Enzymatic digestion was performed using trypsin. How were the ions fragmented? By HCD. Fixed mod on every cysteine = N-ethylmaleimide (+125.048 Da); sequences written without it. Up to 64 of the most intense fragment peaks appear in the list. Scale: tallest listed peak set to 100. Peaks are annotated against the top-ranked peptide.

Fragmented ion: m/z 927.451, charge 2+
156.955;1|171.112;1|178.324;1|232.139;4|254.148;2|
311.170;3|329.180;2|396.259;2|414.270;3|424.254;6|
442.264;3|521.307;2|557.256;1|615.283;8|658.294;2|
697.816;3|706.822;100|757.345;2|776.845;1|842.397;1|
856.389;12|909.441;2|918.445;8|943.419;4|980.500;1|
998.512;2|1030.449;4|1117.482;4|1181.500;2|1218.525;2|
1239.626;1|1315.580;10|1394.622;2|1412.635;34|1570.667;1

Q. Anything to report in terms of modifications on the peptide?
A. No, none to report.

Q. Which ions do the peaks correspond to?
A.
- 706.822: y(15)^2+
- 1412.635: y(15)
- 856.389: y(9)
- 1315.580: y(14)
- 918.445: prec-18^2+
- 615.283: y(6)
- 424.254: b(5)-18
- 232.139: y(2)
- 1030.449: y(11)
- 1117.482: y(12)
- 943.419: y(10)
- 414.270: a(5)
- 697.816: y(15)-18^2+
- 442.264: b(5)
- 521.307: b(6)-18
- 757.345: y(16)^2+
- 658.294: y(14)^2+
- 998.512: b(11)
- 1394.622: y(15)-18
- 1218.525: y(13)
- 329.180: internal GLGT
- 557.256: internal PPTSSS
- 980.500: b(11)-18
- 842.397: y(18)^2+
- 1239.626: b(14)
- 171.112: b(2)
- 776.845: y(17)-18^2+

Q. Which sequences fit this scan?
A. LGLGTPPTSSSPGSPGNDGR, 0.99

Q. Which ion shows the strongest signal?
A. The signal at m/z 706.822 is annotated y(15)^2+: the last 15 residues (PPTSSSPGSPGNDGR), charge 2+.